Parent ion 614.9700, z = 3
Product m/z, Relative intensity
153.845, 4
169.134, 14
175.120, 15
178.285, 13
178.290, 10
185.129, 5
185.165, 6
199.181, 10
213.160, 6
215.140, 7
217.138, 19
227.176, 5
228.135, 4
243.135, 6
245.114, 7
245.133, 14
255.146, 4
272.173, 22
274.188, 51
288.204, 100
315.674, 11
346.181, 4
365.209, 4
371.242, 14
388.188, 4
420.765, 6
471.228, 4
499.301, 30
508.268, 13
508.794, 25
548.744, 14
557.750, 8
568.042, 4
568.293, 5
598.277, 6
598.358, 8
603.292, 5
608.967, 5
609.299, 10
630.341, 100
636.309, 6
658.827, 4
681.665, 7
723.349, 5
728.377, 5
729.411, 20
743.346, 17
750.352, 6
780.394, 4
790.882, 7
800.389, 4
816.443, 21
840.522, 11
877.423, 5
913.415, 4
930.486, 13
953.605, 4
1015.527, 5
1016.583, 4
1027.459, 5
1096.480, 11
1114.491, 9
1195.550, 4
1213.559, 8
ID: LMTE(me)FNYNSVMQVPR
Confidence in the match: probable, 90%
Alternatives: none in contention
PTMs: methylation on E4 | Chemical formula: C81H127N21O24S2 | Theoretical neutral mass: 1841.8804 Da | Explained intensity: 48% | Bond coverage: 12 of 14 | Source protein: Large ribosomal subunit protein uL5 (rplE, P62401) | Residues: 16-30 | Taxon: Escherichia coli | Precursor neutral mass: 1841.888 Da
Peak labels:
- y1, 175.120
- y2, 272.173
- y3, 371.242
- y4, 499.301
- y5, 630.341
- y5 2+, 315.674
- y6, 729.411
- y6 2+, 365.209
- y7, 816.443
- y8, 930.486
- b2, 245.133
- b3, 346.181
- b5, 636.309
- b6, 750.352
- b7, 913.415
- b8, 1027.459
- b9, 1114.491
- b10, 1213.559
- y2-NH3, 255.146
- y13-H2O 2+, 790.882
- b4-H2O, 471.228
- b9-H2O, 1096.480
- b10-H2O, 1195.550
- a2, 217.138
- parent-H2O 3+, 608.967
- parent-NH3 3+, 609.299
- internal QV, 228.135
- internal TE(me), 245.114

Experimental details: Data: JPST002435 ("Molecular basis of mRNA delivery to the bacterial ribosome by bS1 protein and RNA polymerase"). Origin (species): Escherichia coli. The sample: fraction: peptide SEC fraction 10. The digesting enzyme was trypsin. Instrument = Orbitrap Fusion Lumos; fragmentation = HCD.